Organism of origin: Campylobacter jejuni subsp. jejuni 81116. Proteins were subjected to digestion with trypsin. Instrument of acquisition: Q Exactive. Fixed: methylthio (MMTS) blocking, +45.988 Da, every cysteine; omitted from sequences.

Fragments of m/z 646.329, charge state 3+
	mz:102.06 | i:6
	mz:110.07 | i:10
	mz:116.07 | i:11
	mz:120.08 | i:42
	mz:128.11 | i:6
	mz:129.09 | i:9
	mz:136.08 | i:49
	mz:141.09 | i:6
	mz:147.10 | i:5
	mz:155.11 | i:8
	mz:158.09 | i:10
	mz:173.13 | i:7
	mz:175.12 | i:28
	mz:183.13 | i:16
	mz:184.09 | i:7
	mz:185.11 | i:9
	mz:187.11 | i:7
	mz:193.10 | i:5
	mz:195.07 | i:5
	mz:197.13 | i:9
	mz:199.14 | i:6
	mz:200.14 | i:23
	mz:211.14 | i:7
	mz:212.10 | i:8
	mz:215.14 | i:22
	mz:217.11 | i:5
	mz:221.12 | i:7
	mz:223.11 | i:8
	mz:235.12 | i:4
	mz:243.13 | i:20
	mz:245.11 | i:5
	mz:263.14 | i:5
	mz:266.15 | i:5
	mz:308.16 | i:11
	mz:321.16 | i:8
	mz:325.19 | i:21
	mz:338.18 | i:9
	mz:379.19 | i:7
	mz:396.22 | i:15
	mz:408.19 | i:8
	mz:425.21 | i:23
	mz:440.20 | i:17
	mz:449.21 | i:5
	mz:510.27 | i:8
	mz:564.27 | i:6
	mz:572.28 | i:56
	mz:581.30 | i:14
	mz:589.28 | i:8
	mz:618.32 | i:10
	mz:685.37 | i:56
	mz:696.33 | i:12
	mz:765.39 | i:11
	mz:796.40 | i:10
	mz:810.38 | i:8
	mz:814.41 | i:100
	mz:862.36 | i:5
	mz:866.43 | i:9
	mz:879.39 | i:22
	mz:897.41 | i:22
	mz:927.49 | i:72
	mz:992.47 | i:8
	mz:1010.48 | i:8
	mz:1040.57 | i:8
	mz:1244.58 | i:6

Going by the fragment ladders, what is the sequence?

Precursor m/z 646.329, charge 3+, neutral mass 1935.965 Da.

Reading from the C-terminal end, the y series starts at water plus a proton (19.018):
y1 175.12: +156.10 = R
y2 338.18: +163.06 = Y
y3 425.21: +87.03 = S
y4 572.28: +147.07 = F
y5 685.37: +113.09 = L/I
y6 814.41: +129.04 = E
y7 927.49: +113.08 = L/I
y8 1040.57: +113.08 = L/I
Delta (MH+ - last y): 896.40 = a gap that this step does not resolve

b ions, from the N-terminus, starting at a proton (1.007):
b2 212.10: +211.09 = a gap, perhaps N + P
b3 325.19: +113.09 = L/I
b4 396.22: +71.03 = A
b5 510.27: +114.05 = N
b6 581.30: +71.03 = A
b7 696.33: +115.03 = D
b8 810.38: +114.05 = N
b9 897.41: +87.03 = S
b10 1010.48: +113.07 = L/I

These singly charged ions give only part of the sequence: <gap 211.09>LANADNSLLELFSYR. L = Leu or Ile.

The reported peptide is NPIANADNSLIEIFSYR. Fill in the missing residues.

NP accounts for the 211.09 gap (calc. 211.096).
The whole peptide comes to 1935.969 Da, against 1935.965 measured.

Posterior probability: 99%
Annotated peaks: y1 = 175.12; y2 = 338.18; y3 = 425.21; y4 = 572.28; y5 = 685.37; y6 = 814.41; y7 = 927.49; y8 = 1040.57; b2 = 212.10; b3 = 325.19; b4 = 396.22; b5 = 510.27; b6 = 581.30; b7 = 696.33; b8 = 810.38; b9 = 897.41; b10 = 1010.48; y1-17 = 158.09; y2-17 = 321.16; y3-17 = 408.19; y6-18 = 796.40; b2-17 = 195.07; b3-17 = 308.16; b4-17 = 379.19; b6-17 = 564.27; b9-18 = 879.39; b10-18 = 992.47; Imm-E = 102.06; Imm-F = 120.08; Imm-Y = 136.08